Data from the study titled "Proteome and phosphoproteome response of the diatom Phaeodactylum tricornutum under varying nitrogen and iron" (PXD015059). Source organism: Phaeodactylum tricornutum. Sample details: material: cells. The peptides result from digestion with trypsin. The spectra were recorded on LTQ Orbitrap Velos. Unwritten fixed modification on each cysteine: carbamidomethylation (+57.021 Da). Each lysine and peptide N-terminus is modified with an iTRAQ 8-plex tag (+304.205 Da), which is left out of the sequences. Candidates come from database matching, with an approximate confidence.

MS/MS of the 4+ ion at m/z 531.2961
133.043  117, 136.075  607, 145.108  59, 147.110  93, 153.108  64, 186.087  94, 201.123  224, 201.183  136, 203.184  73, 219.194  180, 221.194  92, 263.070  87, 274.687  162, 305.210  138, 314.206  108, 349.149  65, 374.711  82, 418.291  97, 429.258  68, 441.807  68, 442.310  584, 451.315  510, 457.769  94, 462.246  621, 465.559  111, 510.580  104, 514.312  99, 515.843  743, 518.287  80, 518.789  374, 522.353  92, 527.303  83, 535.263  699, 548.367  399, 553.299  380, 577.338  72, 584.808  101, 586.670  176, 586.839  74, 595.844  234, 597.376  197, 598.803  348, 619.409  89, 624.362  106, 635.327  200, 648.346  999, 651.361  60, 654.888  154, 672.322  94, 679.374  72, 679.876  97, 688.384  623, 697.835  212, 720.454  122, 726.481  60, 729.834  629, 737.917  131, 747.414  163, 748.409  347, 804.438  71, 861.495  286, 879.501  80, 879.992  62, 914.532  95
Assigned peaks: 451.315 y1+, 548.367 y2+, 274.687 y2++, 619.409 y3+, 720.454 y4+, 429.258 y5++, 914.532 y6+, 457.769 y6++, 514.312 y7++, 595.844 y8++, 688.384 y10++, 737.917 y11++, 535.263 b2+, 648.346 b3+, 747.414 b4+, 804.438 b5+, 586.839 y8-H2O++, 651.361 y9-NH3++, 679.374 y10-H2O++, 679.876 y10-NH3++, 186.087 int. GQ, 349.149 int. GQY, 136.075 immonium Y, 305.210 cleaved tag
Best candidate: DDLVGQYIGHTAPK, 99%
Modifications: only the fixed ones | Molecular formula: C81[13C]14H152N24[15N]2O28 | Calculated monoisotopic mass: 2121.1680 Da | Share of listed intensity explained: 43% | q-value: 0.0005 | From protein: Rubisco expression protein (cbbX, A0A6B9XT36) | Organism: Phaeodactylum tricornutum | Precursor neutral mass: 2121.155 Da